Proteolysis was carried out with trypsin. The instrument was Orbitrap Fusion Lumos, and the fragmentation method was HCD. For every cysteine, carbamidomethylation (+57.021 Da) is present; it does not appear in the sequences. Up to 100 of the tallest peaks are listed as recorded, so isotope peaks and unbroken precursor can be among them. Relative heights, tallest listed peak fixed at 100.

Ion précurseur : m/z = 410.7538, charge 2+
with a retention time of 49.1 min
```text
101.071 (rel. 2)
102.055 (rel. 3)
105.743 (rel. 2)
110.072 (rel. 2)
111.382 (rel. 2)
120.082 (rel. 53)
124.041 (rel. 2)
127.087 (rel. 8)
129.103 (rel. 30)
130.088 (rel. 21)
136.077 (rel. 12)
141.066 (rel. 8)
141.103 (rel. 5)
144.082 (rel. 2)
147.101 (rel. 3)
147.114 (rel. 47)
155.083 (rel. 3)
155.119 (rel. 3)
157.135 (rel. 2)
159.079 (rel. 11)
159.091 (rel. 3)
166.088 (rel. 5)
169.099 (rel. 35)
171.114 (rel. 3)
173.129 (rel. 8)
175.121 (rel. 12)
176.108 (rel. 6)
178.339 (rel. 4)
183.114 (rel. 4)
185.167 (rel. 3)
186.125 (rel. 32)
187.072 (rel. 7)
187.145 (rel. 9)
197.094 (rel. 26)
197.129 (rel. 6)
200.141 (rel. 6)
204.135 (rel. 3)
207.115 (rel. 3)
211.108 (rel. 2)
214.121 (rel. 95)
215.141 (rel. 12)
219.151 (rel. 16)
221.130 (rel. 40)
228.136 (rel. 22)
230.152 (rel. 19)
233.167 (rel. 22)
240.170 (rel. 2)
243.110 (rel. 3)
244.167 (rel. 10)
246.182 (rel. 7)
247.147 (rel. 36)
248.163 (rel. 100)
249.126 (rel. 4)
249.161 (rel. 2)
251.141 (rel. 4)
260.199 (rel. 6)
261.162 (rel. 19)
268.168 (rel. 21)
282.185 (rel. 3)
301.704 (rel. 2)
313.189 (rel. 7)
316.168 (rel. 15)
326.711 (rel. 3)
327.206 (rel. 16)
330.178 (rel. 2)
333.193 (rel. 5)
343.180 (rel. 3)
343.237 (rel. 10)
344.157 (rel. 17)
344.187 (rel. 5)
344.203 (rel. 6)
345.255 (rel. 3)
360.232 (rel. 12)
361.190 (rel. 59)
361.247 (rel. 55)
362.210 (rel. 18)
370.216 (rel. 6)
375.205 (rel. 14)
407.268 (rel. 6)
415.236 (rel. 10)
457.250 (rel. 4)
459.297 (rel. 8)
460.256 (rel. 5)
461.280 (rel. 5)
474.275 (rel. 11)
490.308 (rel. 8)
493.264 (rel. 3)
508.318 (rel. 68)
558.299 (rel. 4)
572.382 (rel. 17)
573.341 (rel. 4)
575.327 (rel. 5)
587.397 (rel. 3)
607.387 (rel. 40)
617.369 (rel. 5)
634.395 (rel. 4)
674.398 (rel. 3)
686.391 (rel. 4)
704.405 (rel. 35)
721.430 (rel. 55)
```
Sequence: VNVFLTK
Posterior probability: 99%
Mods: none | Chemical formula: C39H65N9O10 | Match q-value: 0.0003 | Neutral mass: 819.493 Da
What each peak is: 120.082 imm F; 129.103 y1-H2O; 130.088 y1-NH3; 147.114 y1; 186.125 a2; 187.145 LT-CO internal; 197.094 b2-NH3; 197.129 LT-H2O internal; 214.121 b2; 215.141 LT internal; 219.151 VF-CO internal; 230.152 y2-H2O; 233.167 FL-CO internal; 247.147 VF internal; 248.163 y2; 261.162 FL internal; 313.189 b3; 343.237 y3-H2O; 344.203 FLT-H2O internal; 360.232 VFL internal; 361.190 NVF internal; 361.247 y3; 362.210 FLT internal; 460.256 b4; 461.280 VFLT internal; 474.275 NVFL internal; 490.308 y4-H2O; 508.318 y4; 573.341 b5; 607.387 y5; 674.398 b6; 704.405 y6-NH3; 721.430 y6